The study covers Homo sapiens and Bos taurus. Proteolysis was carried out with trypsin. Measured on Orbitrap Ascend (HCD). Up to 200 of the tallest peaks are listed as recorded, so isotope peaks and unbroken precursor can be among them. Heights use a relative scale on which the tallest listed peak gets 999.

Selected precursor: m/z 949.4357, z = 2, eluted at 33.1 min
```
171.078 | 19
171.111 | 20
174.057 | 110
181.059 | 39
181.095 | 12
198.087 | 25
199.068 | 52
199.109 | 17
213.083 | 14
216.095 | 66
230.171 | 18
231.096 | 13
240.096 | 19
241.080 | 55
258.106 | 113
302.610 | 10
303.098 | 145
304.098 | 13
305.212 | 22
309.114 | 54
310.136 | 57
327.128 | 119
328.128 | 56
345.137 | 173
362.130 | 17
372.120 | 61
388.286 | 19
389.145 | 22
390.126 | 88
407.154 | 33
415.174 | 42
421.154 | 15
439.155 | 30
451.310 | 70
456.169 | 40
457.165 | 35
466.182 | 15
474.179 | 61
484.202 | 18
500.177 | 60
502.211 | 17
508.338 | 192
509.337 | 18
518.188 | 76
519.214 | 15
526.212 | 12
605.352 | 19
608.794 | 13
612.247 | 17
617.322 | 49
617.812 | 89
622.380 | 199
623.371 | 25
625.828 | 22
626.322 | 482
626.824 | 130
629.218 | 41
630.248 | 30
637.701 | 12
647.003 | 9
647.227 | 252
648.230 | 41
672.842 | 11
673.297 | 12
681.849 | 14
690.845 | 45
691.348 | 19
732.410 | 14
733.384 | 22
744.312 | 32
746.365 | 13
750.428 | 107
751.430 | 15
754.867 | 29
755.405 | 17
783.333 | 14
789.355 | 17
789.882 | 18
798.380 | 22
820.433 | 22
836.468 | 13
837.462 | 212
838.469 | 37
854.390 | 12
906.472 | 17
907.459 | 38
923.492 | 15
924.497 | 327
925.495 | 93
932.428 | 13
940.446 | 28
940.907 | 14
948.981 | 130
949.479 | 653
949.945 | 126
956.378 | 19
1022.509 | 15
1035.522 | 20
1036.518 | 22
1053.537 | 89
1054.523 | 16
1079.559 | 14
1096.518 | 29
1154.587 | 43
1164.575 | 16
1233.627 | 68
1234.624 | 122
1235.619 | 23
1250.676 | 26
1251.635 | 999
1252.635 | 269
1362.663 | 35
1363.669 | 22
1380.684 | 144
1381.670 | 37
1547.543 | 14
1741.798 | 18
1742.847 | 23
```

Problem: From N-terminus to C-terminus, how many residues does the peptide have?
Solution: Its length is 14 residues.

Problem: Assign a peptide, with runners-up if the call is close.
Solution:
* [Acetyl]-MESQEPTESSQNGK[TMTpro] 99%

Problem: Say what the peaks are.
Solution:
y(1) 451.310
y(2) 508.338
y(3) 622.380
y(4) 750.428
y(5) 837.462
y(6) 924.497
y(7) 1053.537
y(8) 1154.587
y(9) 1251.635
y(9)^2 626.322
y(10) 1380.684
y(10)^2 690.845
y(11)^2 754.867
y(12)^2 798.380
b(1) 174.057
b(2) 303.098
b(3) 390.126
b(4) 518.188
b(5) 647.227
y(3)-NH3 605.352
y(5)-NH3 820.433
y(6)-H2O 906.472
y(6)-NH3 907.459
y(7)-H2O 1035.522
y(7)-NH3 1036.518
y(9)-H2O 1233.627
y(9)-NH3 1234.624
y(9)-H2O^2 617.322
y(9)-NH3^2 617.812
y(10)-H2O 1362.663
y(10)-H2O^2 681.849
y(11)-NH3^2 746.365
y(12)-NH3^2 789.882
y(13)-NH3^2 854.390
b(3)-H2O 372.120
b(4)-H2O 500.177
b(5)-H2O 629.218
b(8)-H2O 956.378
a(3) 362.130
p-H2O^2 940.446
p-NH3^2 940.907
int. SQ-H2O 198.087
int. TE-H2O 213.083
int. SQ 216.095
int. TE 231.096
int. QE-H2O 240.096
int. QE 258.106
int. ESQ-H2O 327.128
int. ESQ 345.137
int. ESQE 474.179
int. PTESS 502.211
intact tag 305.212
y(2) isotope 509.337
y(9)^2 isotope 626.824
b(5) isotope 648.230
y(10)^2 isotope 691.348
y(4) isotope 751.430
y(5) isotope 838.469
y(6) isotope 925.495
y(9)-NH3 isotope 1235.619
y(9) isotope 1252.635
y(10)-H2O isotope 1363.669

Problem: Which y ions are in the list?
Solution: y1, y2, y3, y4, y5, y6, y7, y8, y9, y10, y11 and y12.

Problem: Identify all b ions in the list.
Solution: b1, b2, b3, b4 and b5.

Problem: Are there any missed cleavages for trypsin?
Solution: Count: 0.

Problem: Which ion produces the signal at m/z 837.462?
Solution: The peak at m/z 837.462 is the ion y(5), which here means the last 5 residues (SQNGK), charge 1+.